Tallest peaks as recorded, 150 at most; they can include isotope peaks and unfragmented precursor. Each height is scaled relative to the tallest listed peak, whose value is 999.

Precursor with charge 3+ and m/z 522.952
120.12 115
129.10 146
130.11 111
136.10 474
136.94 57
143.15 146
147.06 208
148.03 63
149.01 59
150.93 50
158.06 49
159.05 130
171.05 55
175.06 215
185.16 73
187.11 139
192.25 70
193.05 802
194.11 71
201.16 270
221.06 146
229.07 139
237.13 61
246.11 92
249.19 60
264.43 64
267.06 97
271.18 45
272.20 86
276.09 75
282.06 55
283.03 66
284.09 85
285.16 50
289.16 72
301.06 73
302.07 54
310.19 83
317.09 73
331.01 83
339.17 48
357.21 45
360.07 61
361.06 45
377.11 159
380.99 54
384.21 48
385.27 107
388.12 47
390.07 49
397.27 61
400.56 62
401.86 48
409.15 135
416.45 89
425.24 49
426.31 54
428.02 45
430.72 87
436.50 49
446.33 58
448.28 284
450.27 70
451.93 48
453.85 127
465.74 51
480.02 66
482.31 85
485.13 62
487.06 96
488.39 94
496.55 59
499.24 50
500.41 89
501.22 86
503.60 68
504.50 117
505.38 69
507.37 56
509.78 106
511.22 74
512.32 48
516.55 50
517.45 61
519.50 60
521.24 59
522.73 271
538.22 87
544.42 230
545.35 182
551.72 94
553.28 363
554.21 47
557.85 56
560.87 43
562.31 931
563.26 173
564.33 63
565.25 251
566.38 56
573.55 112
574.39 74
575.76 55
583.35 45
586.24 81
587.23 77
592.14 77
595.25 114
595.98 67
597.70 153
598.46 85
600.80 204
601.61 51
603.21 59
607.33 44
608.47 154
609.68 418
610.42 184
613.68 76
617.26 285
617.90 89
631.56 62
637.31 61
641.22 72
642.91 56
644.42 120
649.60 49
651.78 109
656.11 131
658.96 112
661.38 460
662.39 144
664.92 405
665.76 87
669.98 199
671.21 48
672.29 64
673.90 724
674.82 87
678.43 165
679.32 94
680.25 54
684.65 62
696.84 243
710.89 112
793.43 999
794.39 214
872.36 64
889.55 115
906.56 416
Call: DIRPPVDIVNAMAR (confidence 99%)
Theoretical neutral mass: 1565.8348 Da; Cleavages seen: 11 of 13; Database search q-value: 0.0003; Order taken from the database: D1-I2, P5-V6
Annotated peaks: 793.43 b(7)+, 562.31 y(5)+, 193.05 b(3)++, 661.38 y(6)+, 906.56 b(8)+, 448.28 y(4)+, 201.16 a(2)+, 696.84 b(13)++, 175.06 y(1)+, 794.39 b(7)+ isotope, 669.98 y(12)++, 563.26 y(5)+ isotope, 678.43 b(6)+, 377.11 y(3)+, 662.39 y(6)+ isotope, 453.85 b(8)++, 889.55 y(8)+ or b(8)-NH3+, 385.27 b(3)+, 679.32 b(6)+ isotope, 246.11 y(2)+, 482.31 b(4)+, 357.21 a(3)+

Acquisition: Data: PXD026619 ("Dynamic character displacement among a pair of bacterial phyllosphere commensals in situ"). Species listed for the study: Rhizobium sp. Leaf68 and Sphingomonas sp. Leaf257. Cleavage enzyme: trypsin. Fragment spectra were generated by HCD and measured on Orbitrap Fusion. Expect fragment mass errors of up to 0.5 m/z.